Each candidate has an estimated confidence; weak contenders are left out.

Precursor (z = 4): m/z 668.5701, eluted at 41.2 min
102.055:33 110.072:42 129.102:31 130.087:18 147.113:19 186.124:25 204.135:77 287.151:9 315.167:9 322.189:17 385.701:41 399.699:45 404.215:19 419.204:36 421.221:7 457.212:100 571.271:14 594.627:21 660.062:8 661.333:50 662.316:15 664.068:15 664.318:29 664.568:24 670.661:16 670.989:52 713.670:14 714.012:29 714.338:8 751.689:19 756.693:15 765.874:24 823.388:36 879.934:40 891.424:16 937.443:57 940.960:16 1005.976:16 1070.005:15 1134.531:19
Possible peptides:
  FRN[Deamidated]LEHDLDNLREQVEEEAEGK, 98%
PTMs: deamidation on N3
Elemental formula: C112H175N33O43
Calculated mass: 2670.2522 Da
Matched intensity: 89%
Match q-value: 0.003
From protein: Myosin heavy chain, muscle (ANN_16030, A0ABQ8SHU0)
Species: Periplaneta americana
Fragment matches:
| m/z | ion |
|---|---|
| 147.11 | y1 |
| 204.14 | y2 |
| 404.22 | y4 |
| 765.87 | y13 2+ |
| 823.39 | y14 2+ |
| 879.93 | y15 2+ |
| 937.44 | y16 2+ |
| 1005.98 | y17 2+ |
| 670.99 | y17 3+ |
| 751.69 | y19 3+ |
| 419.20 | b3 |
| 661.33 | b5 |
| 399.70 | b6 2+ |
| 457.21 | b7 2+ |
| 571.27 | b9 2+ |
| 891.42 | b14 2+ |
| 594.63 | b14 3+ |
| 940.96 | b15 2+ |
| 670.66 | b16 3+ |
| 1070.01 | b17 2+ |
| 713.67 | b17 3+ |
| 1134.53 | b18 2+ |
| 756.69 | b18 3+ |
| 129.10 | y1-H2O |
| 130.09 | y1-NH3 |
| 186.12 | y2-H2O |
| 315.17 | y3-H2O |
| 287.15 | b2-NH3 |
| 664.07 | precursor-H2O 4+ |
| 664.32 | precursor-NH3 4+ |
| 102.06 | imm E |
| 110.07 | imm H |
| 664.57 | precursor-NH3 4+ isotope |

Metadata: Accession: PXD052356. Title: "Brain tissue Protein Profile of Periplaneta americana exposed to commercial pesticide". The sample was taken from Periplaneta americana. Sample details: material: brain tissue; treatment: commercial pesticide (Laxman Rekha). Protein cleavage by trypsin. MS2 spectra: HCD, acquired on Q Exactive.